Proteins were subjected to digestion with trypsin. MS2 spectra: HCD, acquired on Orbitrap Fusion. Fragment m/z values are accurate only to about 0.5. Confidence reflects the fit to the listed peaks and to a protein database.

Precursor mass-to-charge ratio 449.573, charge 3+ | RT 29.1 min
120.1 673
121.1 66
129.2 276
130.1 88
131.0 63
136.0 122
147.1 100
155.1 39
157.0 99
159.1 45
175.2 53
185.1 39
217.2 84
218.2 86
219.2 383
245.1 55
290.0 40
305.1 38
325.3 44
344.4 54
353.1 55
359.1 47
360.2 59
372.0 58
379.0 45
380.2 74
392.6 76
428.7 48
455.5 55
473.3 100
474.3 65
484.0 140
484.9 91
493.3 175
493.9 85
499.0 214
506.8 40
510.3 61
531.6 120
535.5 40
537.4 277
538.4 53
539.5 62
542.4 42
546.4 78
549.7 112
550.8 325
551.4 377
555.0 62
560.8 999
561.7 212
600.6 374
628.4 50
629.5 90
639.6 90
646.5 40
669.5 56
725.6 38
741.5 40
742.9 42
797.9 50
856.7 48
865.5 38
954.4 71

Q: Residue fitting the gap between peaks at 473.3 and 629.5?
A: Delta = 156.2; match: arginine (R) (residue mass 156.1).

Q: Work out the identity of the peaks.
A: 147.1 -> y1 | 218.2 -> y2 | 305.1 -> y3 | 473.3 -> y5 | 629.5 -> y6 | 372.0 -> y7^2 | 856.7 -> y8 | 493.3 -> y9^2 | 550.8 -> y10^2 | 600.6 -> y11^2 | 129.2 -> y1-H2O | 219.2 -> a2 | 120.1 -> immonium F

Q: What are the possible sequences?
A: FVDENIRPASAK
ID confidence: 99%

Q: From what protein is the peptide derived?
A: Radical SAM core domain-containing protein (TK0001_1463, A0A2N9AL29), residues 61 to 72 (not unique: other genes encoding it, 1).

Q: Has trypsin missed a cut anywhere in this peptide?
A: None were missed.